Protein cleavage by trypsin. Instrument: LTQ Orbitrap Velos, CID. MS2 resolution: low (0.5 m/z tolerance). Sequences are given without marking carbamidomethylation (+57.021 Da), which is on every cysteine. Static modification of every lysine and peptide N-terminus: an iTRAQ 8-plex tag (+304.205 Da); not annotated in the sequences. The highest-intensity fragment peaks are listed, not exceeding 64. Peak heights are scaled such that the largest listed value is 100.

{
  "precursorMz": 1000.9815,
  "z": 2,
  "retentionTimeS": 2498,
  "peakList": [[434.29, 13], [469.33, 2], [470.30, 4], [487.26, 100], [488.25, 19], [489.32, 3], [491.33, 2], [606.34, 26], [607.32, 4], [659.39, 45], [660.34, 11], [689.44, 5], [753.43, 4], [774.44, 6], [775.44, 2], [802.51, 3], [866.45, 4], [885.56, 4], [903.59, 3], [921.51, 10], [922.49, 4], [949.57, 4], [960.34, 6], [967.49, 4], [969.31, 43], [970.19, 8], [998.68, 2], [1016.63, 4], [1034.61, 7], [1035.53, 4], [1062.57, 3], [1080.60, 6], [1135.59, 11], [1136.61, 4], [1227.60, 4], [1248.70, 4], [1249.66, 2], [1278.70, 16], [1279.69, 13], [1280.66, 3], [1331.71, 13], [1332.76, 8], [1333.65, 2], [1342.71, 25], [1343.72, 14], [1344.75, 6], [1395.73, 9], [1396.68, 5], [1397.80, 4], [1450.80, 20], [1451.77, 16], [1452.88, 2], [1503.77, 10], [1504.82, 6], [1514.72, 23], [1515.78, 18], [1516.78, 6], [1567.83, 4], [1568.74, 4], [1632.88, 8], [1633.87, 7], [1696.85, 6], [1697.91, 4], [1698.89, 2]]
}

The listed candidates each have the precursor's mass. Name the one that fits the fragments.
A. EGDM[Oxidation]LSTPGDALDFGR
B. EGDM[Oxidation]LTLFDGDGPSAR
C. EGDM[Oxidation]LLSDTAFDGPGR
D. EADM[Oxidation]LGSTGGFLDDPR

Best fit: B
For the b and y ions, the match counts are 10 for A, 19 for B, 9 for C and 3 for D.

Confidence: almost certain
Assignments: 434.29 [b1+], 469.33 [y5-H2O+], 470.30 [y5-NH3+], 487.26 [y5+], 488.25 [y5+ M+1], 491.33 [b2+], 606.34 [b3+], 607.32 [b3+ M+1], 659.39 [y7+], 660.34 [y7+ M+1], 753.43 [b4+], 774.44 [y8+], 775.44 [y8+ M+1], 866.45 [b5+], 903.59 [y9-H2O+], 921.51 [y9+], 922.49 [y9+ M+1], 949.57 [b6-H2O+], 967.49 [b6+], 1016.63 [y10-H2O+], 1034.61 [y10+], 1035.53 [y10+ M+1], 1062.57 [b7-H2O+], 1080.60 [b7+], 1135.59 [y11+], 1136.61 [y11+ M+1], 1227.60 [b8+], 1248.70 [y12+], 1249.66 [y12+ M+1], 1342.71 [b9+], 1343.72 [b9+ M+1], 1395.73 [y13+], 1396.68 [y13+ M+1], 1514.72 [b11+], 1515.78 [b11+ M+1], 1567.83 [y15+], 1568.74 [y15+ M+1]